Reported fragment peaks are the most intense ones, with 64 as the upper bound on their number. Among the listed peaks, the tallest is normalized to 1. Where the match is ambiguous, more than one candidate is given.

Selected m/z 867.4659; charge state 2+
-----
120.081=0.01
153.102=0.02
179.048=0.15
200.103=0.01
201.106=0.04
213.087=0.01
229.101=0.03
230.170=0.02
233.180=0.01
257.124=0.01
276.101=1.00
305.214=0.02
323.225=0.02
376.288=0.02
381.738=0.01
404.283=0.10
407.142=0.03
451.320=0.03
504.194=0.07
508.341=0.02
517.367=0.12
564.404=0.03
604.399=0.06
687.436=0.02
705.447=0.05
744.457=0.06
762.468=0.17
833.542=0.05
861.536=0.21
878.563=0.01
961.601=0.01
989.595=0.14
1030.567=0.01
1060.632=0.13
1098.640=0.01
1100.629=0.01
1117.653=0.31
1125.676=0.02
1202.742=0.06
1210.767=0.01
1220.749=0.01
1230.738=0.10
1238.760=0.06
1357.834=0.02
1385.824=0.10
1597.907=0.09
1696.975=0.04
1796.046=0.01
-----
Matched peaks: 179.05: y1 +C(cam); 276.10: y2 +P; 407.14: y3 +M; 504.19: y4 +P; 404.28: b1 +(tmtpro)-V; 517.37: b2 +I; 604.40: b3 +S; 705.45: b4 +T; 762.47: b5 +G; 861.54: b6 +V; 989.60: b7 +Q; 1060.63: b8 +A; 1117.65: b9 +G; 1230.74: b10 +I; 687.44: b4-H2O; 744.46: b5-H2O; 1100.63: b9-NH3; 376.29: a1; 833.54: a6; 961.60: a7; 1202.74: a10; 200.10: internal QA; 201.11: internal PM-CO; 229.10: internal PM; 257.12: internal QAG; 305.21: tag ion
Best hit: (tmtpro)-VISTGVQAGIPMPC(cam)
How sure: secure
Calculated mass: 1732.9177 Da; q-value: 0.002; Measured neutral mass: 1732.917 Da; Cleavage: one end was not made by the enzyme; Residues whose order the peaks leave open: none

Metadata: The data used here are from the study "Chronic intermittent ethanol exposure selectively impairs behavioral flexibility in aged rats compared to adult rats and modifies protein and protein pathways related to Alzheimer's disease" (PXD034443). The biological source of the sample is Rattus norvegicus. The sample: material: hippocampus; time: aged (70 weeks old at start); tmt mix: ethanol gavage and water gavage rats; fraction: 9. Enzymatic digestion was performed using trypsin. Acquisition instrument: Q Exactive HF.